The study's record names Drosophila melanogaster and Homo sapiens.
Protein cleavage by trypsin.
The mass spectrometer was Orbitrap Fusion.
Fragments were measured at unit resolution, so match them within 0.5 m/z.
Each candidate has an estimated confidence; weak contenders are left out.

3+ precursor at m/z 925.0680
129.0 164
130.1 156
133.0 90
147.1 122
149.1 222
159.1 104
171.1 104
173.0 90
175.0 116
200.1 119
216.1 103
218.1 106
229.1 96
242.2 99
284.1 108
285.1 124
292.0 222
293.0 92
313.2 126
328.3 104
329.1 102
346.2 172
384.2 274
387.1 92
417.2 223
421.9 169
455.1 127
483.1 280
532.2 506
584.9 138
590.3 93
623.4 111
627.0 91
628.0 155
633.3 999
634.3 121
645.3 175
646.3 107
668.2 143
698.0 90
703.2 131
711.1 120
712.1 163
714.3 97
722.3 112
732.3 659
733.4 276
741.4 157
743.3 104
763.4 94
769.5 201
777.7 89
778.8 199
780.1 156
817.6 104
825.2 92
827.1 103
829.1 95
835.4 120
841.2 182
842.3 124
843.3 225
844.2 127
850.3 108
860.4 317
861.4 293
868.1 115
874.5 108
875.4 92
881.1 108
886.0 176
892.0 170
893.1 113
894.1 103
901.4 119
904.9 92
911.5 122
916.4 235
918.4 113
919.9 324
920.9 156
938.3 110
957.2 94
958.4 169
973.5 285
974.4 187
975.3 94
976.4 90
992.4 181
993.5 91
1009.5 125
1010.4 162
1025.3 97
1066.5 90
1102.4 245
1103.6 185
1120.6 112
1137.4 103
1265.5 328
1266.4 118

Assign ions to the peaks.
  147.1 y1+ +K
  218.1 y2+ +A
  346.2 y3+ +Q
  417.2 y4+ +A
  532.2 y5+ +D
  645.3 y6+ +I
  732.3 y7+ +S
  860.4 y8+ +Q
  973.5 y9+ +L
  1102.4 y10+ +E
  817.6 y15++
  886.0 y16++ +H
  292.0 b2+ +MC(cam)
  129.0 y1-H2O+
  200.1 y2-H2O+
  714.3 y7-H2O+
  159.1 Imm-W
  733.4 y7+ iso1
  974.4 y9+ iso1
  1103.6 y10+ iso1

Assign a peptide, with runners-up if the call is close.
MC(cam)C(cam)TWTYHDESTVELQSIDAQAK
Match confidence: firm

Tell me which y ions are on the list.
y1, y2, y3, y4, y5, y6, y7, y8, y9, y10, y15 and y16.

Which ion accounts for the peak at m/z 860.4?
m/z 860.4 is y8+: the last 8 residues (QSIDAQAK), charge 1+.

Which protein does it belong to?
Protein claret segregational (ncd, P20480, Drosophila melanogaster), residues 366 to 388.